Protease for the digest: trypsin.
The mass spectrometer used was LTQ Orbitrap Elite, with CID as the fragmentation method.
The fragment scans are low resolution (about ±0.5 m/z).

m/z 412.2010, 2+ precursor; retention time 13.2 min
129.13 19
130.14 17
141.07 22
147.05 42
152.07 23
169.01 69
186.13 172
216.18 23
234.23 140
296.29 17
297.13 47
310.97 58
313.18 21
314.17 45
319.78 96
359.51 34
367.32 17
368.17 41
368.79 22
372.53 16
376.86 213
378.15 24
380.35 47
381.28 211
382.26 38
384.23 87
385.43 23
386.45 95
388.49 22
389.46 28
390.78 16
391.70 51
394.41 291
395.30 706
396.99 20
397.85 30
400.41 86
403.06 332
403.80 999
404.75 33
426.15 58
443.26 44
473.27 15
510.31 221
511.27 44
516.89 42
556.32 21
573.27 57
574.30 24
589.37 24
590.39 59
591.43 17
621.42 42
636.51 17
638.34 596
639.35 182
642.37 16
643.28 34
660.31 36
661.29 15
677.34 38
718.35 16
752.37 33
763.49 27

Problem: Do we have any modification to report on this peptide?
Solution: Negative.

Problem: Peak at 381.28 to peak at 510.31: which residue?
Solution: That is a gap of 129.03, so it matches glutamate (E) (residue mass 129.04).

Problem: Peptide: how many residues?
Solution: It contains 7 residues.

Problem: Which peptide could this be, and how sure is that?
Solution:
1) ANQEFSK (0.99)

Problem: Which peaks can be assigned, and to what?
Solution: y2 (234.23) | y3 (381.28) | y4 (510.31) | y5 (638.34) | y5++ (319.78) | y6 (752.37) | y6++ (376.86) | b2 (186.13) | b3 (314.17) | b4 (443.26) | b5 (590.39) | b6 (677.34) | y2-H2O (216.18) | y5-NH3 (621.42) | b3-NH3 (297.13) | b4-NH3 (426.15) | b5-NH3 (573.27) | b6-NH3 (660.31) | parent-H2O++ (403.06) | y3 iso1 (382.26) | y4 iso1 (511.27) | b5-NH3 iso1 (574.30) | b5 iso1 (591.43) | y5 iso1 (639.35) | b6-NH3 iso1 (661.29)